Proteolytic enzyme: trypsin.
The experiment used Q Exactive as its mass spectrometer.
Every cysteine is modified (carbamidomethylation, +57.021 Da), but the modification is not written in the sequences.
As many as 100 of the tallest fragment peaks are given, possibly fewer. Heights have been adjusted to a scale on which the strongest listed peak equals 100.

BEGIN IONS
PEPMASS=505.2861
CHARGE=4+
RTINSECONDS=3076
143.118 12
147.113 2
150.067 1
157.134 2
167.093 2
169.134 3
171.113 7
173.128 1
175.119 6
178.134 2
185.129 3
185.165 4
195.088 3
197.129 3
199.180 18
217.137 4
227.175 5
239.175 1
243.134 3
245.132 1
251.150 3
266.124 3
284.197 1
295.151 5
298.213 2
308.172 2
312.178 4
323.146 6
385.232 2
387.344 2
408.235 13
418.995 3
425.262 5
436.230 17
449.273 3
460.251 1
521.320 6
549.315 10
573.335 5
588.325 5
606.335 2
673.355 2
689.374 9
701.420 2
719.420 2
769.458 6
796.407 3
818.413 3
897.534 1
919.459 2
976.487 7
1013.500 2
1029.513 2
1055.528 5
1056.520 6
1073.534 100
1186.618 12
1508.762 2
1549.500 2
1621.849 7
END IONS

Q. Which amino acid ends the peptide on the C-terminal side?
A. Arginine (R)

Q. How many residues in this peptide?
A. It has 19 residues.

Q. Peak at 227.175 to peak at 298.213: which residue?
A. The gap comes to 71.038. The residue that fits is alanine (A), residue mass 71.037.

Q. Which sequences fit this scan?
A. IIAVLGAGHLPGTETYLHR (confidence 0.99)

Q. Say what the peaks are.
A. int AV-CO = 143.118, int IA-CO = 157.134, int GH-CO = 167.093, int AV = 171.113, y1 = 175.119, int IA = 185.129, int GH = 195.088, a2 = 199.180, b2 = 227.175, int HL = 251.150, int AGH = 266.124, int IAV = 284.197, y2-NH3 = 295.151, b3 = 298.213, int GHL = 308.172, y2 = 312.178, int GAGH = 323.146, y3-NH3 = 408.235, y3 = 425.262, y4 = 588.325, y5 = 689.374, y6 = 818.413, y7 = 919.459, y8 = 976.487, y9-H2O = 1055.528, y9-NH3 = 1056.520, y9 = 1073.534, y10 = 1186.618, y14 = 1508.762, y15 = 1621.849